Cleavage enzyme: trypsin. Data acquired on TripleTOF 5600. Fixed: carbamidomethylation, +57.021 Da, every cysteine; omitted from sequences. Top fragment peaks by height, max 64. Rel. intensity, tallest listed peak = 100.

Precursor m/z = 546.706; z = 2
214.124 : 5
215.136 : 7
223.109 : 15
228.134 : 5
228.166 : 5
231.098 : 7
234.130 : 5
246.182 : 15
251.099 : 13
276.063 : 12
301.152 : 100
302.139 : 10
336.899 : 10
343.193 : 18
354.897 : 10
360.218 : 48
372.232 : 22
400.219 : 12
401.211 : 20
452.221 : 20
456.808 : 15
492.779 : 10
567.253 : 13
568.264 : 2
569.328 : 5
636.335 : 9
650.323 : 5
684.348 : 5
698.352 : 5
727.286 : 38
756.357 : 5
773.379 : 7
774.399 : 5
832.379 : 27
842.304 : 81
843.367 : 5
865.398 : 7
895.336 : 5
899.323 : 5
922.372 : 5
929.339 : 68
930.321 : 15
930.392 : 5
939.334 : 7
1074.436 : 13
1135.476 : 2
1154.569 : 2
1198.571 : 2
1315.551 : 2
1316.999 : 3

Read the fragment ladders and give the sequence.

The neutral mass is 1091.397 Da for the 2+ precursor at m/z 546.706.

Reading the y ions from the C-terminus, with water plus a proton (19.018) as the start:
y(n) 452.221: +433.203 = a stretch of undetermined residues
y(n) 567.253: +115.032 = D
y(n) 727.286: +160.033 = C(+57.02)
y(n) 842.304: +115.018 = D
y(n) 929.339: +87.035 = S
Going from the last y ion to the whole peptide (MH+): 163.07 = Y

Together the steps give YSDCD[433.203 Da], with each open stretch written as its mass.

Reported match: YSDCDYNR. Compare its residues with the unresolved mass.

YNR weighs 433.207, for the gap of 433.203.
Whole peptide: calculated 1091.398 Da, measured 1091.397.

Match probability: 99%
Peak identities: 842.304 [y6], 929.339 [y7], 727.286 [y5], 452.221 [y3], 223.109 [a2], 567.253 [y4], 251.099 [b2]